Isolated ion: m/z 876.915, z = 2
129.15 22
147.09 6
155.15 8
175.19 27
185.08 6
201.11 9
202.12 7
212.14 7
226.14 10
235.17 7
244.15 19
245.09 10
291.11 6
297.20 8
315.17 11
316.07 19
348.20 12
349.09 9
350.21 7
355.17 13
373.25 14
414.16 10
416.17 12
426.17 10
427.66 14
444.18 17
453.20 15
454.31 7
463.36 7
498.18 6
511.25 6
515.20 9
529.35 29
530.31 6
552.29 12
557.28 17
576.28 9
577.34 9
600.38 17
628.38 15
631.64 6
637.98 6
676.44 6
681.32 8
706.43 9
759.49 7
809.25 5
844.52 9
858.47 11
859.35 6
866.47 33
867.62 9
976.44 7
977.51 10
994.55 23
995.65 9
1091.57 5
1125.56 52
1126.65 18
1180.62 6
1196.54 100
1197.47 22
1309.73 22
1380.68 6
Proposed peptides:
- KDEAIAMQGQEVYDR (99%)
Molecular formula: C73H117N21O27S
Theoretical neutral mass: 1751.8148 Da
Bonds covered: 11 of 14
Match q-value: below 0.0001
From protein: Methoxy mycolic acid synthase 1 (MSMEG_0913, A0QQX8)
Location: 250-264
Protein's organism: Mycolicibacterium smegmatis
Observed mass: 1751.815 Da
Order not shown by the fragments: K1-D2, G9-Q10, Y13-D14
Annotated peaks: y1 175.19; b2-18 226.14; b2 244.15; b3-18 355.17; b3 373.25; a4 416.17; b4-18 426.17; b4 444.18; y3 453.20; a5 529.35; y4 552.29; b5 557.28; a6 600.38; b6 628.38; y5 681.32; b7 759.49; y7 866.47; y7 iso1 867.62; y8-18 976.44; y8-17 977.51; y8 994.55; y8 iso1 995.65; y9 1125.56; y9 iso1 1126.65; y10 1196.54; y10 iso1 1197.47; y11 1309.73; y12 1380.68

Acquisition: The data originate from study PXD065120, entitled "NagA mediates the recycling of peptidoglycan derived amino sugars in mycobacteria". Source species: Mycolicibacterium smegmatis. Conditions of this sample: material: whole cells; medium: Middlebrook 7H9; time: mid-exponential phase (OD600 0.8); genotype: nagA deletion mutant. Enzyme used for proteolysis: trypsin. The instrument used was Orbitrap Fusion. Fragment masses are of low resolution, good to about 0.5 m/z.